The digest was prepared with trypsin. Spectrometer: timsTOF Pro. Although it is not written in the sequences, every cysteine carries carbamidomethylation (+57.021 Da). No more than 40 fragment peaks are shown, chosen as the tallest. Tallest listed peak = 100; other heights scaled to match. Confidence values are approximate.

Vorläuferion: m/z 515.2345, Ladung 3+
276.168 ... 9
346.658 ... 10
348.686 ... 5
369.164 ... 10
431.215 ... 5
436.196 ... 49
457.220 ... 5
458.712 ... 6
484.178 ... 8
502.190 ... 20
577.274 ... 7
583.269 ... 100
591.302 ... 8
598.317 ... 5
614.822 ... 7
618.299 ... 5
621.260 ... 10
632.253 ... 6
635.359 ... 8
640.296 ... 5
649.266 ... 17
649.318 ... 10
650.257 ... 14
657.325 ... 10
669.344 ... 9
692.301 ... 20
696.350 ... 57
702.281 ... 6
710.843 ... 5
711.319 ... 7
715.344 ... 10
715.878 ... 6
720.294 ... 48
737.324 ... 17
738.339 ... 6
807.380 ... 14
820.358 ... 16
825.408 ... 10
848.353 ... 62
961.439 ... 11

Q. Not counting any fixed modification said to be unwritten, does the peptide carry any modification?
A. None to report.

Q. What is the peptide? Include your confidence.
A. DDDRFAQLFCTR
Probability: 99%
Not ruled out: none found

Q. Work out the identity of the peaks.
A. 276.168 y(2), 436.196 y(3), 484.178 b(4)-H2O, 502.190 b(4), 583.269 y(4), 591.302 y(9)-NH3(2+), 657.325 y(10)(2+), 692.301 a(6), 696.350 y(5), 702.281 b(6)-H2O, 720.294 b(6), 807.380 y(6)-NH3, 820.358 a(7), 848.353 b(7), 961.439 b(8)

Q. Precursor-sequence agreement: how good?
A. Against the calculated m/z of 515.2368, the error is -4.4 ppm.

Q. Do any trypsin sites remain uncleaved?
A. The missed-cleavage count is 1, with no cut after R4.

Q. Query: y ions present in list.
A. y2, y3, y4, y5 and y10.

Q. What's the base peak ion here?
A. Identity of m/z 583.269: y(4) - the last 4 residues (FCTR), charge 1+.